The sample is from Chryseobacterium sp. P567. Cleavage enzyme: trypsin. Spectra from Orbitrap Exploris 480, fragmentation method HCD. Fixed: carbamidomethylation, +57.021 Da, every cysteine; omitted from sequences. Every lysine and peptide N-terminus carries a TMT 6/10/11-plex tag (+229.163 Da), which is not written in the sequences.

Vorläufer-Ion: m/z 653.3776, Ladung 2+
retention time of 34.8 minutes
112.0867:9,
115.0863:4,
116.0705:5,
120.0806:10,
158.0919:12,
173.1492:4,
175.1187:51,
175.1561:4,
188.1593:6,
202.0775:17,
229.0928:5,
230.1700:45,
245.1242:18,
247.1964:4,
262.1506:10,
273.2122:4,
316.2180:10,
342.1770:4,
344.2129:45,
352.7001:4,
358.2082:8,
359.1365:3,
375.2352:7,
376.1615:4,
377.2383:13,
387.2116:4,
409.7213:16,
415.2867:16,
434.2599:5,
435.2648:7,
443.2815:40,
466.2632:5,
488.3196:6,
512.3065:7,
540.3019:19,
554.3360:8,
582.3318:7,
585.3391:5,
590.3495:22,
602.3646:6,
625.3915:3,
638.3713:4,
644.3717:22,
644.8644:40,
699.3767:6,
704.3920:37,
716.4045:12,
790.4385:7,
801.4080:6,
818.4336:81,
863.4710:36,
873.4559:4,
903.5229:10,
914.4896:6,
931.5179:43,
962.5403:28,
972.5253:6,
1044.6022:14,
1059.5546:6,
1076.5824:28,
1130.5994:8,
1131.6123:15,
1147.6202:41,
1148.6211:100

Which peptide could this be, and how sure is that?
NVFNNLLSR 99%

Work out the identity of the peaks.
imm(R-NH3) at 112.0867, imm(F) at 120.0806, y1-NH3 at 158.0919, y1 at 175.1187, internal-NN at 229.0928, cleaved tag at 230.1700, y2-NH3 at 245.1242, y2 at 262.1506, a1 at 316.2180, internal-NNL at 342.1770, b1 at 344.2129, y3-NH3 at 358.2082, y3 at 375.2352, internal-FNN at 376.1615, a2 at 415.2867, b2 at 443.2815, y4 at 488.3196, y5-NH3 at 585.3391, b3 at 590.3495, y5 at 602.3646, parent-H2O++ at 644.3717, parent-NH3++ at 644.8644, y6-NH3 at 699.3767, b4 at 704.3920, y6 at 716.4045, a5 at 790.4385, b5-NH3 at 801.4080, b5 at 818.4336, y7 at 863.4710, a6 at 903.5229, b6-NH3 at 914.4896, b6 at 931.5179, y8 at 962.5403, b7 at 1044.6022

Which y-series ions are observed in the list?
y1, y2, y3, y4, y5, y6, y7 and y8.

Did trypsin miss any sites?
No, none.

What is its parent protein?
Bifunctional (P)ppGpp synthetase/guanosine-3',5'-bis(Diphosphate) 3'-pyrophosphohydrolase (EG352_00405, A0AAD0YPB6, Chryseobacterium indologenes), residues 560 to 568 (shared; other genes: 5).

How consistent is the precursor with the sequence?
Calc. m/z 653.3775, error +0.2 ppm.